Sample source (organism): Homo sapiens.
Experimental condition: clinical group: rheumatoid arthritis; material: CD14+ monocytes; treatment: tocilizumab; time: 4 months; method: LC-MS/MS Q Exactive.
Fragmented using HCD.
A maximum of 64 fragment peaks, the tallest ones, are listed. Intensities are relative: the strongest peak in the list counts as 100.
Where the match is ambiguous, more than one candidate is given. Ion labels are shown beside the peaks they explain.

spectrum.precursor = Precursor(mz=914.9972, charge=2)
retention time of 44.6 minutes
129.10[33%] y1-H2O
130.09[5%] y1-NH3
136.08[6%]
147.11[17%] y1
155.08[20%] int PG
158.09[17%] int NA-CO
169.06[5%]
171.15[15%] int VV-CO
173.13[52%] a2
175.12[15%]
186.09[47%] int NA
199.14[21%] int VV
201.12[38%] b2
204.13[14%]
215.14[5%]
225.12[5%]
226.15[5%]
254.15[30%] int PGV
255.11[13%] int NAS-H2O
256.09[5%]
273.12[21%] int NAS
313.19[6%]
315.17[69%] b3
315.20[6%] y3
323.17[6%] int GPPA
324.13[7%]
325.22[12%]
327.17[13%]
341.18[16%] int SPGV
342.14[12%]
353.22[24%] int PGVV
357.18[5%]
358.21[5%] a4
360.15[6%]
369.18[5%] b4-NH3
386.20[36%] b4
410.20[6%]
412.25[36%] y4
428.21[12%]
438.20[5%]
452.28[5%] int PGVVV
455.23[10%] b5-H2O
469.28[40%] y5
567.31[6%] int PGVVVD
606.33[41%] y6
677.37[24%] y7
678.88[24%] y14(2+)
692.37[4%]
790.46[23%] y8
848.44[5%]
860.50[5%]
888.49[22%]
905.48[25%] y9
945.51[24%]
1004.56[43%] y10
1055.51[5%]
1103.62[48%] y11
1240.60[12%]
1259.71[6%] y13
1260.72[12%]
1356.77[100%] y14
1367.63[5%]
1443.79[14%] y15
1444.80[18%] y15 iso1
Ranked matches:
  SINASPGVVVDIAHGPPAK: high
Modified residues: none
Molecular formula: C81H133N23O25
Intensity explained: 80%
Cleavages seen: 15 of 18
Protein match: Protein-arginine deiminase type-4 (PADI4, Q9UM07)
Residues: 41-59
Observed mass: 1827.980 Da
Order not shown by the fragments: S1-I2, G7-V8, P17-A18